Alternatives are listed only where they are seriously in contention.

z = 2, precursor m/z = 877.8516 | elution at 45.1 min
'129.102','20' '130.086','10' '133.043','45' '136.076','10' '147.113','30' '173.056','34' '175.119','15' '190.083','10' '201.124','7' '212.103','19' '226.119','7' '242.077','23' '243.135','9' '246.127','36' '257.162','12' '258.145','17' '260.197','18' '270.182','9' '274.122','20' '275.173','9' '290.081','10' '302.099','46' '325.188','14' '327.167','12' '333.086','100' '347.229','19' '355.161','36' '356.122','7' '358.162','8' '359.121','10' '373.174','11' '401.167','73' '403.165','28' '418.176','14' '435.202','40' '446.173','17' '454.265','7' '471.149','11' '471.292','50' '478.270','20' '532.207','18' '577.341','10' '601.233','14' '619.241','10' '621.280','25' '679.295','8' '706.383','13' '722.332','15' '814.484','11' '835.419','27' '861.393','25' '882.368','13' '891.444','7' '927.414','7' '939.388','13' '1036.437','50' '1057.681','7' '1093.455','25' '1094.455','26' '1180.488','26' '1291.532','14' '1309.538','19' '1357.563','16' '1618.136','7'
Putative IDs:
#1 [+43.0058]-EC[+57.0215]IESGPGC[+57.0215]TWC[+57.0215]QK 0.99
Elemental formula: C70H107N21O26S3 | Theoretical neutral mass: 1753.6858 Da | Protein match: Integrin beta-2 (ITGB2, P05107) | Position in protein: 35-48 | Stretches of unproven order: none
Marked peaks: 129.10 [y1-H2O], 130.09 [y1-NH3], 133.04 [C(cam) immonium], 147.11 [y1], 173.06 [b1], 212.10 [int GPG], 257.16 [y2-H2O], 258.15 [y2-NH3], 275.17 [y2], 333.09 [b2], 403.17 [int C[+57.0215]IE], 418.18 [a3], 435.20 [y3], 446.17 [b3], 621.28 [y4], 722.33 [y5], 882.37 [y6], 939.39 [y7], 1036.44 [y8], 1093.46 [y9], 1094.46 [y9 isotope], 1180.49 [y10], 1291.53 [y11-H2O], 1309.54 [y11]

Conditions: Origin (species): Homo sapiens. Sample conditions: clinical group: histologically normal; time: adult; material: CD4+ T cells; extract: basic reversed-phase peptide fractionation; method: basic reversed-phase fractionation, LTQ Orbitrap Elite; fraction: 24. Protein cleavage by trypsin. Spectra were acquired by HCD fragmentation.